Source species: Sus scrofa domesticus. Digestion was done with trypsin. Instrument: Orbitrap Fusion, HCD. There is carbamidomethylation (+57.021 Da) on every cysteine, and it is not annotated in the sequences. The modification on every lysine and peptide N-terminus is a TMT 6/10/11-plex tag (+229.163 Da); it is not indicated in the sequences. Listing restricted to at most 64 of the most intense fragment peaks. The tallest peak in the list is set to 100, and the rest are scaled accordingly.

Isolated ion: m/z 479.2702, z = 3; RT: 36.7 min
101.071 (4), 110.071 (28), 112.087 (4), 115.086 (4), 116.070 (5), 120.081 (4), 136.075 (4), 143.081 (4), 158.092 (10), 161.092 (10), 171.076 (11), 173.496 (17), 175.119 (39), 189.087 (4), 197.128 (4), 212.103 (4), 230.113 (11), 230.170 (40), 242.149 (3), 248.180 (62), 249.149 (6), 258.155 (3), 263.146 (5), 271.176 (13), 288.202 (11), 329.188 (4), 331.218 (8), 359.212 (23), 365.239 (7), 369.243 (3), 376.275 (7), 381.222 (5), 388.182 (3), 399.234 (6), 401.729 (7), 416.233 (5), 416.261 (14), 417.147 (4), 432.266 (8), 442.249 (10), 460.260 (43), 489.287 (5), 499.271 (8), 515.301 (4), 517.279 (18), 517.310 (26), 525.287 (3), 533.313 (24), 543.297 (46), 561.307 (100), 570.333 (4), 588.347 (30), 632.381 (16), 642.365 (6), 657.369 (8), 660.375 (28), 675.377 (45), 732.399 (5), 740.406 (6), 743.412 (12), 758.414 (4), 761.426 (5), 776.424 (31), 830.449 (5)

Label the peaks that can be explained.
101.071 Q immonium, 112.087 R-NH3 immonium, 158.092 y1-NH3, 161.092 TS-CO internal, 171.076 TS-H2O internal, 175.119 y1, 189.087 TS internal, 212.103 TQ-H2O internal, 230.113 TQ internal, 230.170 intact tag, 242.149 QI internal, 271.176 y2-NH3, 288.202 y2, 329.188 y6-H2O++, 331.218 a1, 359.212 b1, 388.182 SATQ internal, 399.234 y3-NH3, 416.261 y3, 432.266 a2, 442.249 b2-H2O, 460.260 b2, 517.310 y4, 533.313 a3, 543.297 b3-H2O, 561.307 b3, 570.333 y5-H2O, 588.347 y5, 632.381 a4, 642.365 b4-H2O, 657.369 y6-H2O, 660.375 b4, 675.377 y6, 743.412 b5-H2O, 758.414 y7-H2O, 761.426 b5, 776.424 y7, 830.449 b6-H2O

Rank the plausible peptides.
ETTVTSATQIR (0.99)

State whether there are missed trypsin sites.
No missed cleavages.